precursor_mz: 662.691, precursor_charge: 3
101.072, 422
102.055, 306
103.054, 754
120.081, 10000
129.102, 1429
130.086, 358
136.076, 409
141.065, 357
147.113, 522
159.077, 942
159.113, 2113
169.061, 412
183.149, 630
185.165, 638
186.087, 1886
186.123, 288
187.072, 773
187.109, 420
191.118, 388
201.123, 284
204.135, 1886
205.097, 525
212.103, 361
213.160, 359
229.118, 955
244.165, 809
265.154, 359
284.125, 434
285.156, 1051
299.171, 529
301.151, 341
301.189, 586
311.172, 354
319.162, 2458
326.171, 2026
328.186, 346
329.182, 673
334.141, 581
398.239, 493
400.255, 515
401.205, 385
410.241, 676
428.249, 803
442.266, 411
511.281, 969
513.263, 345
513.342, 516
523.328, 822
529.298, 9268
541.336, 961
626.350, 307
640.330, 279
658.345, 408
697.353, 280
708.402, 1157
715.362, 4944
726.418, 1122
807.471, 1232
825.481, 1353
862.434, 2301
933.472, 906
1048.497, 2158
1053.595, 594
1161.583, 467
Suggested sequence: VGTGLIGQVIDAFGEPLDGK (99%)
Modified residues: none; Molecular formula: C89H144N22O29; Explained intensity: 87%; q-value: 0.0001; Species: Bacillus subtilis; Precursor neutral mass: 1985.051 Da; Residues the ladder does not order: V1-L5, G7-Q8, P16-L17
Fragment matches: 101.072 (imm. Q), 102.055 (imm. E), 120.081 (imm. F), 129.102 (a2+), 130.086 (y1-NH3+), 141.065 (internal GT-H2O), 147.113 (y1+), 159.077 (internal GT), 185.165 (internal VI-CO), 186.087 (internal GQ), 186.123 (y2-H2O+), 187.072 (internal DA), 187.109 (y2-NH3+), 201.123 (internal ID-CO), 204.135 (y2+), 205.097 (internal FG), 213.160 (internal VI), 229.118 (internal ID), 265.154 (y5++), 284.125 (internal GEP), 285.156 (internal GQV), 299.171 (internal IGQ), 301.151 (y3-H2O+), 319.162 (y3+), 326.171 (internal PLD), 328.186 (internal VID), 329.182 (internal GTGL), 334.141 (internal DAF), 398.239 (internal IGQV), 400.255 (a5+), 410.241 (b5-H2O+), 428.249 (b5+), 513.342 (a6+), 523.328 (b6-H2O+), 529.298 (y5+), 541.336 (b6+), 640.330 (y6-H2O+), 658.345 (y6+), 697.353 (y7-H2O+), 708.402 (b8-H2O+), 715.362 (y7+), 726.418 (b8+), 807.471 (b9-H2O+), 825.481 (b9+), 862.434 (y8+), 933.472 (y9+), 1048.497 (y10+), 1053.595 (b11+), 1161.583 (y11+)

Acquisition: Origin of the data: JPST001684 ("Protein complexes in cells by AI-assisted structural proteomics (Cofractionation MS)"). Source organism: Bacillus subtilis subsp. subtilis str. 168. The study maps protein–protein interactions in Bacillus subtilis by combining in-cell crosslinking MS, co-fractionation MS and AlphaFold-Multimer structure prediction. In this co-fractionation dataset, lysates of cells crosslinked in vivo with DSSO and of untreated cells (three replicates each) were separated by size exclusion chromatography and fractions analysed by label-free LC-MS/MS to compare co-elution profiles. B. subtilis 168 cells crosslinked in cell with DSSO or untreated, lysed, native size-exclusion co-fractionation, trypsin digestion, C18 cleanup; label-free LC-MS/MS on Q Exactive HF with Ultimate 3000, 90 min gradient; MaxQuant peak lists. The proteins underwent trypsin digestion.